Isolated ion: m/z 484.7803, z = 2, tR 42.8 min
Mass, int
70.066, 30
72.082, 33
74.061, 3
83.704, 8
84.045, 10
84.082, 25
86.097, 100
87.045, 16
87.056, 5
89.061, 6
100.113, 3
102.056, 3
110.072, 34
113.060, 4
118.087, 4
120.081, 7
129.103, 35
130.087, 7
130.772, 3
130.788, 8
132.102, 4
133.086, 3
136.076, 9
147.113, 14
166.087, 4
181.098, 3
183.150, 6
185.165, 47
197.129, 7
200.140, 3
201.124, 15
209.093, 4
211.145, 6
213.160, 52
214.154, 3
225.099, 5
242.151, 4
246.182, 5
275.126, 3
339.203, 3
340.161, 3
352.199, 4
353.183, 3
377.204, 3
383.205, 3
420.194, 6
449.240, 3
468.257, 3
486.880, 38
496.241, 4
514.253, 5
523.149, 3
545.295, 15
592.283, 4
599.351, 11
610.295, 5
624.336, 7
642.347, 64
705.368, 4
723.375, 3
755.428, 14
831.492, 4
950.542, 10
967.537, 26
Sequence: HSNIASLVK
ID confidence: 99%
Bond coverage: 5 of 8
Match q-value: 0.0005
Protein match: Dihydroxyacetone phosphate acyltransferase (GNPAT, O15228)
Observed mass: 967.546 Da
Order not fixed by the main ion series: N3-S6
Peak labels: y1 (147.113) | y2 (246.182) | y8 (831.492) | b2 (225.099) | b6 (610.295) | b7 (723.375) | y1-H2O (129.103) | y1-NH3 (130.087) | b6-H2O (592.283) | b7-H2O (705.368) | Imm-V (72.082) | Imm-K-NH3 (84.082) | Imm-L/I (86.097) | Imm-N (87.056) | Imm-H (110.072)
Likely co-fragmented peptide: IVIPPATEK/2 at m/z 484.30, with b2 (213.160) | y3 (377.204) | y5 (545.295) | y6 (642.347) | y7 (755.428)

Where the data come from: The sample was taken from Homo sapiens. Sample details: material: leukemic blasts; clinical group: acute myeloid leukemia; extract: MHC class I peptides. Data were acquired on peptides that had not been treated with a protease. The spectra were recorded on Q Exactive HF.